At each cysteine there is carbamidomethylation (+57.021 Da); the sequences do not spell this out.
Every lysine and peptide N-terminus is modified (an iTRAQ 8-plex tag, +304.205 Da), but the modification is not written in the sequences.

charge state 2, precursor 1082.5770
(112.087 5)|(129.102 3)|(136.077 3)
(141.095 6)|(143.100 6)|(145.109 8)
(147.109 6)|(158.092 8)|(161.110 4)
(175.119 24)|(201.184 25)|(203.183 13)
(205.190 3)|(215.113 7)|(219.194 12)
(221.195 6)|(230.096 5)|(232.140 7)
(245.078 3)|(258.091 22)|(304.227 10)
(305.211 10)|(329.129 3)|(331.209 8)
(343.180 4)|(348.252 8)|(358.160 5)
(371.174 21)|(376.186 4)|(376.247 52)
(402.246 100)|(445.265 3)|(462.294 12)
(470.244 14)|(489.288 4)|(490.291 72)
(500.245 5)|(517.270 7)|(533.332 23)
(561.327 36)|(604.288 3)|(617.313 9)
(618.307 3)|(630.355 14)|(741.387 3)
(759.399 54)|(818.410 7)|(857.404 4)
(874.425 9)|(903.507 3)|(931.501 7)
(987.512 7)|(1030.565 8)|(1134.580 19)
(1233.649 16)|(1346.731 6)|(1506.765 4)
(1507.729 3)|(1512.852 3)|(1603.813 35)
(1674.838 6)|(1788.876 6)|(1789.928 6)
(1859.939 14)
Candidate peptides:
  ANAPCIVFIDEIDAVGR [0.99]
Elemental formula: C88[13C]7H154N25[15N]O29S | Theoretical neutral mass: 2163.1301 Da | Precursor error: +4.3 ppm | Explained intensity: 82% | Precursor neutral mass: 2163.139 Da | Order not fixed by the main ion series: none
Peak identities:
m/z 402.246: y4
m/z 490.291: b2
m/z 759.399: y7
m/z 376.247: b1
m/z 561.327: b3
m/z 1603.813: y14
m/z 175.119: y1
m/z 533.332: a3
m/z 258.091: internal PC
m/z 371.174: internal PCI
m/z 1134.580: y10
m/z 1233.649: y11
m/z 630.355: y6
m/z 470.244: internal PCIV
m/z 462.294: a2
m/z 305.211: tag ion
m/z 874.425: y8
m/z 617.313: internal PCIVF
m/z 158.092: y1-NH3
m/z 348.252: a1
m/z 331.209: y3
m/z 1030.565: b7
m/z 818.410: b5
m/z 987.512: y9
m/z 232.140: y2
m/z 215.113: y2-NH3
m/z 931.501: b6
m/z 517.270: y5
m/z 1346.731: y12
m/z 1674.838: y15
m/z 1788.876: y16
m/z 358.160: internal IDE
m/z 230.096: internal PC-CO
m/z 500.245: y5-NH3
m/z 112.087: imm(R-NH3)
m/z 1506.765: y13
m/z 376.186: internal FID
m/z 857.404: y8-NH3
m/z 741.387: y7-H2O
m/z 903.507: a6
m/z 245.078: internal DE
m/z 329.129: internal APC

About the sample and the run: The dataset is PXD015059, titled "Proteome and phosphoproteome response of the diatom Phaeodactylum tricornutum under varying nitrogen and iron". The sample originates from Phaeodactylum tricornutum. Conditions of this sample: material: cells. Cleavage enzyme: trypsin. Acquisition instrument: LTQ Orbitrap Velos.